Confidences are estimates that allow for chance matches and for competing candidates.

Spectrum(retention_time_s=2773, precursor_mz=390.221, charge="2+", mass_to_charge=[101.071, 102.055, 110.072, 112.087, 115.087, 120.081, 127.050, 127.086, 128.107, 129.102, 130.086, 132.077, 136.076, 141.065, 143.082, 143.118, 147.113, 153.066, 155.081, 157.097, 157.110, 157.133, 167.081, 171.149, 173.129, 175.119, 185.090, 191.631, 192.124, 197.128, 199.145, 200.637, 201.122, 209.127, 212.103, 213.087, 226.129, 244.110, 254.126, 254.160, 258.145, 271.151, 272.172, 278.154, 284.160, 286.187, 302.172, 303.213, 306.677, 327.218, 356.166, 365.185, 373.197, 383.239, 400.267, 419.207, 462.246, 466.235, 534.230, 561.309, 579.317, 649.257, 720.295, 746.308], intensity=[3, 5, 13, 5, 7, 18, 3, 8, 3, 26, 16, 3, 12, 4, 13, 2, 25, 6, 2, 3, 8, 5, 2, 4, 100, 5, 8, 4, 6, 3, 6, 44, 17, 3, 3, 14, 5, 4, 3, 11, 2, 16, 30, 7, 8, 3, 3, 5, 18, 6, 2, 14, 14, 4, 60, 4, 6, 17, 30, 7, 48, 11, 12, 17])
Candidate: SILTSMK - almost certain, 98%
PTMs: none
Theoretical neutral mass: 778.4259 Da
Backbone bonds with an ion: 5 of 6
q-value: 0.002
Organism: Mus musculus
Neutral mass: 778.427 Da
Order not fixed by the main ion series: S1-I2
Fragment assignments:
- 173.129: a(2)
- 579.317: y(5)
- 129.102: y(1)-H2O
- 147.113: y(1)
- 201.122: b(2)
- 466.235: y(4)
- 130.086: y(1)-NH3
- 365.185: y(3)
- 284.160: internal LTS-H2O
- 278.154: y(2)
- 561.309: y(5)-H2O
- 302.172: internal LTS

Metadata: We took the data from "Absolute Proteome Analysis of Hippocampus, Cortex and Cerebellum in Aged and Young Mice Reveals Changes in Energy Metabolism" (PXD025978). The sample was obtained from Mus musculus. Conditions of this sample: strain: C57BL/10J; extract: SDS lysate, MED FASP LysC and trypsin digest. Protein digestion was performed with trypsin. For these measurements the instrument was Q Exactive HF and fragmentation was done by HCD.